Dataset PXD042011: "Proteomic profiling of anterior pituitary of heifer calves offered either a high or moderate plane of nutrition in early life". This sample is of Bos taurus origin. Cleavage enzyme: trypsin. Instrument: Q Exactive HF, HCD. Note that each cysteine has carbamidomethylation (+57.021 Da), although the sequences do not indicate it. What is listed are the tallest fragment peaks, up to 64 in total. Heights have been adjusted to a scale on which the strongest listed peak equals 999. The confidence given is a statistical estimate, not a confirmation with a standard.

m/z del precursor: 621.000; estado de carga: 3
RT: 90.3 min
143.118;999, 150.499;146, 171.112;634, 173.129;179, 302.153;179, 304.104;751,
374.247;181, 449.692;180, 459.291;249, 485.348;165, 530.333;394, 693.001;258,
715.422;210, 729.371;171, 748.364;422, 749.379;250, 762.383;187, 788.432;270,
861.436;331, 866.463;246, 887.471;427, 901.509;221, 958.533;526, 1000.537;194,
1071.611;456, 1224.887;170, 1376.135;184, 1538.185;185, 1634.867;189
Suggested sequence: VPEFQFLIGDNAAAQLK
ID confidence: 0.90
Molecular formula: C86H133N21O25; Bond coverage: 6 of 16; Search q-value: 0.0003; Source protein: Mannose-6-phosphate isomerase (MPI, Q3SZI0); Location: 164-180; Protein's organism: Bos taurus; Residues whose order the peaks leave open: V1-F6, G9-D10, N11-A12, A14-K17
Fragment matches: [(459.29, "y4"), (530.33, "y5"), (715.42, "y7"), (748.36, "b6"), (762.38, "int. PEFQFL"), (861.44, "b7"), (887.47, "y9"), (1000.54, "y10")]